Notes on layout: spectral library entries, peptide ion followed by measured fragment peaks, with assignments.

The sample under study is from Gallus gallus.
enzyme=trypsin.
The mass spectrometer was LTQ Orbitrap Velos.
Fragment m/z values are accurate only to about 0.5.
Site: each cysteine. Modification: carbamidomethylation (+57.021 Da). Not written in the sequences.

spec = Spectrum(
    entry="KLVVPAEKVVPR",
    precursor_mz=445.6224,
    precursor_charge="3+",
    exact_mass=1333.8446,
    msms={129.20: 0.026, 272.25: (0.079, "y2"), 299.59: 0.030, 300.22: 0.042, 341.33: (0.029, "b3"), 353.77: 0.132, 359.06: 0.136, 369.24: (0.087, "b7²⁺"), 371.36: (0.079, "y3"), 395.73: 0.027, 411.34: 0.031, 415.09: 0.029, 418.79: 0.045, 448.46: (0.358, "y8²⁺"), 460.74: 0.072, 461.38: 0.028, 470.38: (0.162, "y4"), 471.43: (0.031, "y4+i"), 497.95: (0.208, "y9²⁺"), 518.37: 1.000, 519.30: 0.042, 538.12: 0.053, 547.47: (0.387, "y10²⁺"), 548.65: 0.036, 549.46: 0.059, 553.03: 0.133, 554.10: 0.033, 561.06: 0.026, 592.80: 0.025, 594.04: 0.072, 598.43: (0.040, "y5"), 602.82: 0.066, 604.09: (0.665, "y11²⁺"), 608.74: 0.035, 609.48: 0.037, 610.50: 0.091, 611.49: 0.621, 737.43: (0.038, "b7"), 895.55: (0.083, "y8"), 896.63: (0.024, "y8+i")}
)
How sure: 99%

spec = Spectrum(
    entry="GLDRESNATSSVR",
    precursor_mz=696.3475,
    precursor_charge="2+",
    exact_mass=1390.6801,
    msms={442.31: (0.056, "b4"), 448.38: (0.066, "y4"), 531.58: 0.059, 532.47: 0.061, 536.41: 0.059, 544.67: 0.077, 545.48: 0.186, 549.36: (0.082, "y5"), 554.07: (1.000, "y10²⁺"), 554.96: 0.235, 571.29: (0.053, "b5"), 584.65: 0.056, 603.24: 0.072, 611.52: (0.068, "y11²⁺"), 620.43: (0.234, "y6"), 621.39: (0.070, "y6+i"), 631.59: 0.062, 640.40: (0.119, "b6-H2O"), 652.64: 0.063, 656.83: 0.055, 658.50: (0.052, "b6"), 665.91: 0.197, 666.74: 0.116, 670.66: 0.071, 671.41: 0.064, 727.59: 0.067, 734.52: (0.084, "y7"), 735.50: 0.058, 773.46: 0.128, 774.52: 0.053, 821.49: (0.221, "y8"), 822.48: 0.164, 843.58: (0.058, "b8"), 933.57: (0.052, "y9-NH3"), 944.42: (0.066, "b9"), 950.52: (0.167, "y9"), 951.52: (0.120, "y9+i"), 1118.54: (0.059, "b11"), 1217.68: (0.062, "b12"), 1218.61: 0.078}
)
How sure: 99%

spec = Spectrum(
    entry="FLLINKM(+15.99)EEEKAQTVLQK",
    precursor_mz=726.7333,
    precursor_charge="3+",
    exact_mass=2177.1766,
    msms={233.15: (0.118, "a2"), 261.12: (0.134, "b2"), 374.35: (0.095, "b3"), 522.87: (0.117, "y9²⁺"), 578.58: (0.095, "y10-H2O²⁺"), 588.48: (0.118, "y5"), 602.52: (0.097, "y15³⁺"), 618.82: 0.218, 619.52: 0.104, 640.19: (0.543, "y16³⁺"), 640.86: 0.095, 678.04: 0.186, 693.44: 0.117, 699.78: 0.292, 700.62: 0.095, 757.53: 0.099, 787.62: (0.375, "y7"), 788.63: (0.112, "y7+i"), 789.74: (0.219, "y13²⁺"), 796.04: (0.117, "b13²⁺"), 814.74: 0.271, 837.78: 0.087, 838.64: 0.105, 846.70: (0.797, "y14²⁺ or b14²⁺"), 847.57: 0.107, 871.34: 0.381, 886.81: 0.099, 894.88: 0.111, 895.90: (0.118, "b15²⁺"), 903.29: (0.641, "y15²⁺"), 904.07: 0.116, 915.67: (0.092, "y8"), 919.66: 0.112, 927.83: 0.504, 928.68: 0.138, 950.99: 0.149, 951.88: 0.109, 959.84: (1.000, "y16²⁺"), 960.66: 0.223, 1134.71: (0.091, "b9")}
)
How sure: 99%